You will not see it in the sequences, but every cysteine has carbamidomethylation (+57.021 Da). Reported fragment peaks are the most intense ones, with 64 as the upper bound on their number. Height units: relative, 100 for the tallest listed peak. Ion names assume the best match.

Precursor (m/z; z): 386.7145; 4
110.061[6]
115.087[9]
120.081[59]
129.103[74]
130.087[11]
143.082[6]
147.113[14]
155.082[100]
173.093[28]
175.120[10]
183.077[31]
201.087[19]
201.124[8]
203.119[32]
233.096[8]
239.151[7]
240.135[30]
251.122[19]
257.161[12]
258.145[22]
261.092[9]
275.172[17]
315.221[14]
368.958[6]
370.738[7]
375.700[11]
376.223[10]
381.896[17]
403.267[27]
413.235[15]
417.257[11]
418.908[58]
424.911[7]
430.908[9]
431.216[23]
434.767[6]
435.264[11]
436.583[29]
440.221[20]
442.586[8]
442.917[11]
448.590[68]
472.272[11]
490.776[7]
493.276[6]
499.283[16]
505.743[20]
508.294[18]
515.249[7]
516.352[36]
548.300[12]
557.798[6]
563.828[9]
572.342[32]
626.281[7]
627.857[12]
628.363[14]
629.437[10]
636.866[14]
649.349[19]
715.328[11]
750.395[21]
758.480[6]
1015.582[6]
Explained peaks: int(AA-CO) at 115.087; y1-H2O at 129.103; y1-NH3 at 130.087; int(AA) at 143.082; y1 at 147.113; a2 at 173.093; b2-H2O at 183.077; b2 at 201.087; y2-H2O at 257.161; y2-NH3 at 258.145; y2 at 275.172; y5++ at 315.221; y6-H2O++ at 370.738; y9+++ at 381.896; y3 at 403.267; y10+++ at 424.911; y7-H2O++ at 434.767; y7-NH3++ at 435.264; y11+++ at 448.590; y12+++ at 472.272; b9-H2O++ at 505.743; y8++ at 508.294; int(EKEQ) at 515.249; y4 at 516.352; y9-NH3++ at 563.828; y9++ at 572.342; y10-H2O++ at 627.857; y10-H2O++ 13C at 628.363; y5 at 629.437; y10++ at 636.866; y6 at 758.480; y8 at 1015.582
Matches:
1. EAAEKEQELLKQK: 99%
Calculated mass: 1542.8253 Da
Bond coverage: 11 of 12
Protein's organism: Homo sapiens
Measured neutral mass: 1542.829 Da

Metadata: The origin of the sample is Homo sapiens. Proteolytic enzyme: trypsin. Fragmentation = HCD.